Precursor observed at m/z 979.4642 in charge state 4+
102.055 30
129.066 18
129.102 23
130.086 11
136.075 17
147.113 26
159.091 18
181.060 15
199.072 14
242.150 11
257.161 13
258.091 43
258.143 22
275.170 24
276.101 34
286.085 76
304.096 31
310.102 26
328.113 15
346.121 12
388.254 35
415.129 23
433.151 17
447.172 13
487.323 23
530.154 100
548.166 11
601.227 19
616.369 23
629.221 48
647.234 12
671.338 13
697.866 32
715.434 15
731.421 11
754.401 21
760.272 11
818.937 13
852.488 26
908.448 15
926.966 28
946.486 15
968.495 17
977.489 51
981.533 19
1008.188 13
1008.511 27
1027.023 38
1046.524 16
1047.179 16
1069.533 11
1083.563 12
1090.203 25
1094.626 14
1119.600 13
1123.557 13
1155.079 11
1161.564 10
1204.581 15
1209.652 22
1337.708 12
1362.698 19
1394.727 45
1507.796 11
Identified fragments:
147.113	y1 +K
275.170	y2 +Q
388.254	y3 +L
487.323	y4 +V
616.369	y5 +E
715.434	y6 +V
852.488	y7 +H
981.533	y8 +E
1094.626	y9 +L
1209.652	y10 +D
1337.708	y11 +Q
1394.727	y12 +G
697.866	y12^2
1507.796	y13 +L
754.401	y13^2
818.937	y14^2 +E
926.966	y16^2 +SE
977.489	y17^2 +T
1027.023	y18^2 +V
1083.563	y19^2 +I
1008.188	y26^3
1046.524	y27^3 +D
1090.203	y28^3 +M
1161.564	y30^3 +DV
1204.581	y31^3 +E
304.096	b2 +EC[Propionamide]
548.166	b4 +ED
647.234	b5 +V
129.102	y1-H2O
130.086	y1-NH3
257.161	y2-H2O
258.143	y2-NH3
968.495	y17-H2O^2
286.085	b2-H2O
415.129	b3-H2O
530.154	b4-H2O
629.221	b5-H2O
760.272	b6-H2O
102.055	a1
276.101	a2
242.150	int LQ
328.113	int SEE-H2O
346.121	int SEE
433.151	int MDW
447.172	int TSEE
159.091	imm(W)
1008.511	y26^3 iso1
Possible identities:
- EC[Propionamide]EDVMDWINDKEAIVTSEELGQDLEHVEVLQK (prob. 75%)

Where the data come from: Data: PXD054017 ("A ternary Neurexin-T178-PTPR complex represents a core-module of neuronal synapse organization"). Species in the dataset: Mus musculus and Rattus norvegicus. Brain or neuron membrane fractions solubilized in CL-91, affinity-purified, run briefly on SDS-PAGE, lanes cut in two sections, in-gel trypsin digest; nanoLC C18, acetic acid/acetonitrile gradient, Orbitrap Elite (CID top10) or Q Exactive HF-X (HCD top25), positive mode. The sample: material: brain membrane fraction; treatment: none (input membranes); method: Q Exactive HF-X, HCD top25. Peptides were generated by digestion with trypsin. The spectra were recorded with HCD fragmentation.